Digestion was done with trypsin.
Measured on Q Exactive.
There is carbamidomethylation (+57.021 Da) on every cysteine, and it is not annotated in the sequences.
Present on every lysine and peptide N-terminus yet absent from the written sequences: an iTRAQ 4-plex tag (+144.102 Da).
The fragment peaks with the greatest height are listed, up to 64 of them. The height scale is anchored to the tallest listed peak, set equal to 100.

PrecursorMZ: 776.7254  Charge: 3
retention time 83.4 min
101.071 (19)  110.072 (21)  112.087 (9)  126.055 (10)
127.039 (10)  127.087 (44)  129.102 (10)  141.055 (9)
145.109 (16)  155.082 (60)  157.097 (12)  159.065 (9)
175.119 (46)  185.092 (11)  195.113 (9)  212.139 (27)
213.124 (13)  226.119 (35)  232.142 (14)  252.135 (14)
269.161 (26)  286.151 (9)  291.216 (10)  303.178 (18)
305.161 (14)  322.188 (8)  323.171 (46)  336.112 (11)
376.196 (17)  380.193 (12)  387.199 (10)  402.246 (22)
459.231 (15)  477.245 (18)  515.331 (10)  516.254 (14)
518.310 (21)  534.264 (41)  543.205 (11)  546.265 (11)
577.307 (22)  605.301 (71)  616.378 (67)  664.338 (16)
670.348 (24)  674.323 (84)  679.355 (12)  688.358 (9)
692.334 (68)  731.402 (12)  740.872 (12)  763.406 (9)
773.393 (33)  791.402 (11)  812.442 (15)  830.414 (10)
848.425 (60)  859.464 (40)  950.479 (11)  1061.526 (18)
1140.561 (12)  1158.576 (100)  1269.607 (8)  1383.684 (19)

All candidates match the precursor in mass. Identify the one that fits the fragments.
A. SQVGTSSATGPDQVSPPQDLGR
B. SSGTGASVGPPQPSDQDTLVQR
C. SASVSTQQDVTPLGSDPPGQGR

SSGTGASVGPPQPSDQDTLVQR (B).

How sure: 99%
Marked peaks:
* 175.119 = y1
* 303.178 = y2
* 402.246 = y3
* 515.331 = y4
* 616.378 = y5
* 731.402 = y6
* 859.464 = y7
* 1061.526 = y9
* 1158.576 = y10
* 1383.684 = y12
* 740.872 = y13++
* 232.142 = b1
* 376.196 = b3
* 477.245 = b4
* 534.264 = b5
* 605.301 = b6
* 692.334 = b7
* 791.402 = b8
* 848.425 = b9
* 286.151 = y2-NH3
* 1140.561 = y10-H2O
* 1269.607 = y11-NH3
* 459.231 = b4-H2O
* 516.254 = b5-H2O
* 674.323 = b7-H2O
* 773.393 = b8-H2O
* 830.414 = b9-H2O
* 577.307 = a6
* 664.338 = a7
* 763.406 = a8
* 127.087 = int. GP-CO
* 129.102 = int. VG-CO
* 155.082 = int. GP
* 157.097 = int. VG
* 185.092 = int. PS
* 195.113 = int. PP
* 226.119 = int. PQ
* 252.135 = int. GPP
* 323.171 = int. PPQ
* 380.193 = int. GPPQ
* 543.205 = int. PSDQD
* 101.071 = Imm-Q
* 112.087 = Imm-R-NH3
* 145.109 = tag ion